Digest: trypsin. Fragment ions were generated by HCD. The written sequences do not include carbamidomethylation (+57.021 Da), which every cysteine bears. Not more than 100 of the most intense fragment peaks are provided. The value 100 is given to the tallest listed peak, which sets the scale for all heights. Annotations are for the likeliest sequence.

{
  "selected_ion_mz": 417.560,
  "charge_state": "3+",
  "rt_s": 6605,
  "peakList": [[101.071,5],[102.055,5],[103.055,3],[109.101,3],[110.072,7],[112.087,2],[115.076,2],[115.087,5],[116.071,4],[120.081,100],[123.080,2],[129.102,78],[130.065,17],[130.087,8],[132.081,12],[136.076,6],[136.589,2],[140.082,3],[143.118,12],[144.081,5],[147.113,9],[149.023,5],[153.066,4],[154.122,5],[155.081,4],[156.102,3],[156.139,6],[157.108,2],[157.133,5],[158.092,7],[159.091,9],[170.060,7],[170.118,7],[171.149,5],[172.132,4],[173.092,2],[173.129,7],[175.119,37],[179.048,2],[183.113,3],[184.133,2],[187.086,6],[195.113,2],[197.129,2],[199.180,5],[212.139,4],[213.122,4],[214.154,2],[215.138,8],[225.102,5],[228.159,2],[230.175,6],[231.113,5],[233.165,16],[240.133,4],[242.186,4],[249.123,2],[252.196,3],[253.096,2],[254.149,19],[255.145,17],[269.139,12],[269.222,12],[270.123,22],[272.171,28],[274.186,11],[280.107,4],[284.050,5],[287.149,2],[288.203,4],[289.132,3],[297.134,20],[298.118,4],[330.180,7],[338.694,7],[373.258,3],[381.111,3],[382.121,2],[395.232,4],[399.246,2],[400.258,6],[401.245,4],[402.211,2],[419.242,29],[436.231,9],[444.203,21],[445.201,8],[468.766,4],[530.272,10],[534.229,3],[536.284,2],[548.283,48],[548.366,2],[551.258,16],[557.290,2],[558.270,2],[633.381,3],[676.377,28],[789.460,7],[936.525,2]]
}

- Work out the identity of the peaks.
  {"101.07": "a1", "102.06": "immonium E", "112.09": "immonium R-NH3", "120.08": "immonium F", "136.59": "y2++", "157.11": "y1-H2O", "158.09": "y1-NH3", "159.09": "immonium W", "175.12": "y1", "242.19": "int(LK)", "255.15": "y2-NH3", "272.17": "y2", "287.15": "a2", "297.13": "b2-H2O", "298.12": "b2-NH3", "330.18": "y5-NH3++", "338.69": "y5++", "395.23": "y6++", "402.21": "y3-NH3", "419.24": "y3", "444.20": "b3-H2O", "468.77": "y7++", "530.27": "y4-H2O", "548.28": "y4", "557.29": "b4-H2O", "558.27": "b4-NH3", "676.38": "y5", "789.46": "y6", "936.53": "y7"}

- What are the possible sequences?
  QWFLKEFPR - high

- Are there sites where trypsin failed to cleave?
  Yes, 1: after K5.

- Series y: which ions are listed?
  y1, y2, y3, y4, y5, y6 and y7.

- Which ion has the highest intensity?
  m/z: 120.081 | Ion: immonium F | Description: the immonium ion of phenylalanine

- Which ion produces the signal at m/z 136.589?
  m/z 136.589 = y2++; the last 2 residues (PR), charge 2+.